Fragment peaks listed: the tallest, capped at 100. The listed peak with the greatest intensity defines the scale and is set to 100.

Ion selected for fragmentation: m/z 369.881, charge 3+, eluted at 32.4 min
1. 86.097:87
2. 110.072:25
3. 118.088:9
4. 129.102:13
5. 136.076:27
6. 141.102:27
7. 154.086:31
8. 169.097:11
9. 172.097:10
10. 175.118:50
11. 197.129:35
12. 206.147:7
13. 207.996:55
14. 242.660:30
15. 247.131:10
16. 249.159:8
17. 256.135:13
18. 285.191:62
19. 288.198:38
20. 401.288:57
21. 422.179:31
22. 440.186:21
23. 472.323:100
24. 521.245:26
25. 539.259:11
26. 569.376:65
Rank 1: ASHGSVPALLR
How sure: 99%
Other contenders: none
Mods: none
Formula: C48H82N16O14
Intensity explained: 75%
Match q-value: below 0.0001
Protein's organism: Amycolatopsis mediterranei
What each peak is: {"175.118": "y1", "288.198": "y2", "401.288": "y3", "472.323": "y4", "569.376": "y5", "285.191": "y5^2", "440.186": "b5", "539.259": "b6", "422.179": "b5-18", "521.245": "b6-18", "141.102": "internal PA-28", "169.097": "internal PA", "197.129": "internal VP", "86.097": "imm L/I", "110.072": "imm H"}

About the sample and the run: Derived from Amycolatopsis mediterranei S699. Proteolytic enzyme: trypsin. Which instrument? Q Exactive.